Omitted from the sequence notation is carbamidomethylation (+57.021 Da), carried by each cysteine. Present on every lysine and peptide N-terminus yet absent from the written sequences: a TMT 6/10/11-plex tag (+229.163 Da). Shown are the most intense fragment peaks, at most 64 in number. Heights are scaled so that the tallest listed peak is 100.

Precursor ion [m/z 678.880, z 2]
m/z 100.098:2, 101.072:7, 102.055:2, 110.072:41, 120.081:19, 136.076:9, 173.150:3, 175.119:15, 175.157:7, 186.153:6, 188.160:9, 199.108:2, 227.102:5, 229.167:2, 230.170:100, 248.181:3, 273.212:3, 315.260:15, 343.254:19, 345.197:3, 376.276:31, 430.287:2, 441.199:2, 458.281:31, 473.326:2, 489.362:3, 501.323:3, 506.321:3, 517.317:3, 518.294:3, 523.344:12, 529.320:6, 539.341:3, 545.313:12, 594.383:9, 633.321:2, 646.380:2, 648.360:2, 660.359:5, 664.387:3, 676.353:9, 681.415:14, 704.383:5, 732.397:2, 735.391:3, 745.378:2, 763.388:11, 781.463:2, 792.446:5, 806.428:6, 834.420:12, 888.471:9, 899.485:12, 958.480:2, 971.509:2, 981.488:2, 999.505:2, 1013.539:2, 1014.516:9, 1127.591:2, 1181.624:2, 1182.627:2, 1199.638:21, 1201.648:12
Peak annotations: imm. F = 120.081; intact tag = 230.170; a1 = 315.260; b1 = 343.254; y1 = 376.276; a2 = 430.287; b2 = 458.281; y2-NH3 = 506.321; a3 = 517.317; y2 = 523.344; b3 = 545.313; y3 = 594.383; a4 = 648.360; y4-NH3 = 664.387; b4 = 676.353; y4 = 681.415; a5 = 735.391; b5-H2O = 745.378; b5 = 763.388; a6 = 806.428; b6 = 834.420; y6 = 899.485; b7 = 981.488; y7 = 1014.516
Best candidate: IDSMSAFK (secure, 99%)
Mods: only the fixed ones; Chemical formula: C55[13C]8H103N11[15N]2O17S; Calculated mass: 1355.7525 Da; Protein match: Collagen alpha-2(VI) chain (col6a2, A0A8M9PVL2); Protein positions: 750-757; Measured neutral mass: 1355.745 Da

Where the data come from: Sample from Danio rerio. Recorded for this sample: material: testis; time: 21 days exposure. Peptides were produced with trypsin as the protease. The measurements were made on Q Exactive.